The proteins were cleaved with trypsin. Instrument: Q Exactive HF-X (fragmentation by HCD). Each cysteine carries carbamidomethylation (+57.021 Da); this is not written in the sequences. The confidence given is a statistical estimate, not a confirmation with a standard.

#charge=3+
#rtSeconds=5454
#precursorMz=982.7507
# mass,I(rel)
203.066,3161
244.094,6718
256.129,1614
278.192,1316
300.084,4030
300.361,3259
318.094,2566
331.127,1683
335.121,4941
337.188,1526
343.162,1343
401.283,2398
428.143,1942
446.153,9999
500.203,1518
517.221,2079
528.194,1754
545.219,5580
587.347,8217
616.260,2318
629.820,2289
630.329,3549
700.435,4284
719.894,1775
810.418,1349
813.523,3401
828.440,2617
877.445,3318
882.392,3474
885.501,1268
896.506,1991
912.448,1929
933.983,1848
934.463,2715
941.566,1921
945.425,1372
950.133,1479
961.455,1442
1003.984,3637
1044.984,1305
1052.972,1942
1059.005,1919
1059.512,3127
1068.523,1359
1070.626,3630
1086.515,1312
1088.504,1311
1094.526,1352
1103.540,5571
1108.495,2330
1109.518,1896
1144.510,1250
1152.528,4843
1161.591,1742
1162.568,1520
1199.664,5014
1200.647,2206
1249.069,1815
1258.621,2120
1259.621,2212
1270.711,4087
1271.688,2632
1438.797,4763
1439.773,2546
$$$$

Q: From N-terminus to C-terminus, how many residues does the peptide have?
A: Number of residues: 26.

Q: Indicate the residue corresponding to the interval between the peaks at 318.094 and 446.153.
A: A residue mass of 128.059, that of glutamine (Q), matches the observed gap of 128.059.

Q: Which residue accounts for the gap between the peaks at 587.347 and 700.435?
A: The gap amounts to 113.088; the matching residue is leucine or isoleucine (L/I) at residue mass 113.084.

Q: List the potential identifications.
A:
* DSDQVAQS[+79.9663]DGEES[+79.9663]PAAEEQLLGEHIK[+4.0251] [99%]

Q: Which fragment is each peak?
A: 203.066 b2 | 244.094 int(DQ) | 300.084 b3-H2O | 318.094 b3 | 331.127 int(SDQ) | 343.162 int(DQV) | 401.283 y3 | 428.143 b4-H2O | 446.153 b4 | 528.194 b5-NH3 | 545.219 b5 | 587.347 y5 | 616.260 b6 | 700.435 y6 | 719.894 y13++ | 813.523 y7 | 941.566 y8 | 1052.972 y19-H3PO4++ | 1070.626 y9 | 1152.528 y21-H3PO4++ | 1199.664 y10 | 1270.711 y11 | 1438.797 y13